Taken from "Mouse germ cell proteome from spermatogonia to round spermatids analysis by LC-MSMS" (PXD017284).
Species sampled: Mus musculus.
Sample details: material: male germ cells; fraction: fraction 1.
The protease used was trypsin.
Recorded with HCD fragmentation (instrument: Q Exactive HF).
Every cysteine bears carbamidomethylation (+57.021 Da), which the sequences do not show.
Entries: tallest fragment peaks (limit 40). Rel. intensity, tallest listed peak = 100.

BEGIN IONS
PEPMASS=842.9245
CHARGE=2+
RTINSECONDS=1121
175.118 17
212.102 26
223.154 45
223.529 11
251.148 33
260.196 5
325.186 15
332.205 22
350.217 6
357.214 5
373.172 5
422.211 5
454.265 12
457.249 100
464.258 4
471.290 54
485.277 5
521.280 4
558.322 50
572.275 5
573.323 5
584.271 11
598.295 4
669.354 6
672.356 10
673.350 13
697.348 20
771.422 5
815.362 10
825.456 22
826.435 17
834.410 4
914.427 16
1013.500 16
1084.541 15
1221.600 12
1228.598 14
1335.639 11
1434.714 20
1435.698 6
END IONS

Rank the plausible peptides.
HIVNHAVVNEDPNAR - 99%

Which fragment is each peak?
y4 457.249
a2 223.154
b2 251.148
internal PN 212.102
b3-H2O 332.205
y13 1434.714
y1 175.118
y8 914.427
y9 1013.500
y10 1084.541
b11 1228.598
y11 1221.600
y12 1335.639
b6 672.356
y7 815.362
b3 350.217
internal VNHA 422.211
y5 572.275
b7 771.422
b4 464.258
precursor-NH3^2+ 834.410

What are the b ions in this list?
b2, b3, b4, b6, b7 and b11.

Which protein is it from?
Kinesin family member 13B (Kif13b, A0A286YCV9), residues 352 to 366.

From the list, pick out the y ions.
y1, y4, y5, y7, y8, y9, y10, y11, y12 and y13.

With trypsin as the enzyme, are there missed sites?
Count: 0.